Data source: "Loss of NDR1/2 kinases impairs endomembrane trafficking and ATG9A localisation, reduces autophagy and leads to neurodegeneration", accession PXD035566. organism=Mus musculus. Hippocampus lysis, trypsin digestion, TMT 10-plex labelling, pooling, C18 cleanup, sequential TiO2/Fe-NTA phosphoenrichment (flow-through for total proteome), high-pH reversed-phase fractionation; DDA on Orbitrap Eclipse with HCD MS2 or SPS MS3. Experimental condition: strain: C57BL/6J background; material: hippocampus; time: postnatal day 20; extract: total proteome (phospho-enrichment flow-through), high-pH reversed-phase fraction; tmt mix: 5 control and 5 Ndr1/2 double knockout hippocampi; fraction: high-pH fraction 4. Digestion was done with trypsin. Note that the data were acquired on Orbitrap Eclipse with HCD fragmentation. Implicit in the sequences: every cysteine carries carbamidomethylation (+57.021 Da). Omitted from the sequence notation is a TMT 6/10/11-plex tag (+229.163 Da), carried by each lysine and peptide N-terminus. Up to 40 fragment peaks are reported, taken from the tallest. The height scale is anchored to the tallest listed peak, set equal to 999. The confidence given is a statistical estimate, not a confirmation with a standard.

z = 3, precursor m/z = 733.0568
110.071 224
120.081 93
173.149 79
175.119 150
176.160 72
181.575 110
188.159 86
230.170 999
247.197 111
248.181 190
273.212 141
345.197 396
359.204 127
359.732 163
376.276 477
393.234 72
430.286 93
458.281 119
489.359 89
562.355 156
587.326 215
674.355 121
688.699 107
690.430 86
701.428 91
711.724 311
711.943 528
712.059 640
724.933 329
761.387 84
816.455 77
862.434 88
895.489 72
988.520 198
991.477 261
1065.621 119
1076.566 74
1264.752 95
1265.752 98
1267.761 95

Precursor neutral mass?
In daltons, 2196.149, from (m/z − 1.00728) × 3.

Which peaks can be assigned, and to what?
376.276 y1 +K
562.355 y2 +W
359.732 y3²⁺ +R
345.197 b1 +D
458.281 b2 +I
587.326 b3 +E
674.355 b4 +S
761.387 b5 +S
862.434 b6 +T
991.477 b7 +E
701.428 y3-NH3
816.455 y4-NH3
1076.566 y6-NH3
430.286 a2
711.724 p-CH4SO³⁺
230.170 tag ion
712.059 p-CH4SO³⁺ isotope

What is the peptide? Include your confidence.
DIESSTEIM[+15.9949]LDRWK
Match confidence: firm, 99%

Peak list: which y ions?
y1, y2 and y3.